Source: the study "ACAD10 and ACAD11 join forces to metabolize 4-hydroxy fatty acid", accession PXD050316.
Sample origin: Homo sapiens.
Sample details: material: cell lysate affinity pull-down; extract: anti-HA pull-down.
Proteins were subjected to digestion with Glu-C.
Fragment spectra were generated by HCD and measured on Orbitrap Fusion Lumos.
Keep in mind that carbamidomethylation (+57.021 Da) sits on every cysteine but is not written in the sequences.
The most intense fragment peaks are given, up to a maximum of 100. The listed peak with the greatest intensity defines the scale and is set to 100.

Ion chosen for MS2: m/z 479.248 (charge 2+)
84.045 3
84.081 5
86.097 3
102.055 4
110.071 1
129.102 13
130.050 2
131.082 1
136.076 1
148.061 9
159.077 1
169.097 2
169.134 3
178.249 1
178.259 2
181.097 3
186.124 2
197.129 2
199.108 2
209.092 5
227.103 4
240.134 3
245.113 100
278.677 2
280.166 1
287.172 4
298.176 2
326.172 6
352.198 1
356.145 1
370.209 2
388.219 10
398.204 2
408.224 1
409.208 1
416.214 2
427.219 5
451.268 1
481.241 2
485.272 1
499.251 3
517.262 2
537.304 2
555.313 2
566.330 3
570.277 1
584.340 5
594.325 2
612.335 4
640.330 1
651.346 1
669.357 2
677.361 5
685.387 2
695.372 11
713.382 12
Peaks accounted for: 148.06 -> y1 | 245.11 -> y2 | 570.28 -> y5 | 287.17 -> b3 | 388.22 -> b4 | 485.27 -> b5 | 584.34 -> b6 | 713.38 -> b7 | 130.05 -> y1-H2O | 227.10 -> y2-H2O | 356.15 -> y3-H2O | 370.21 -> b4-H2O | 566.33 -> b6-H2O | 695.37 -> b7-H2O | 685.39 -> a7 | 131.08 -> internal-TG-CO | 159.08 -> internal-TG | 169.13 -> internal-PV-CO | 181.10 -> internal-TP-H2O | 197.13 -> internal-PV | 199.11 -> internal-TP | 280.17 -> internal-TPV-H2O | 298.18 -> internal-TPV | 326.17 -> internal-PVE | 427.22 -> internal-TPVE | 84.05 -> imm E-H2O | 84.08 -> imm K-NH3 | 102.06 -> imm E
Putative IDs:
  KTGTPVEPE: 85%
  TGKTPVEPE: 5%
More than one peptide fits the precursor and some of the fragments.
Mods: none | Monoisotopic mass: 956.4815 Da | Intensity explained: 74% | Bonds covered: 6 of 8 | Measured neutral mass: 956.481 Da | Order taken from the database: K1-G3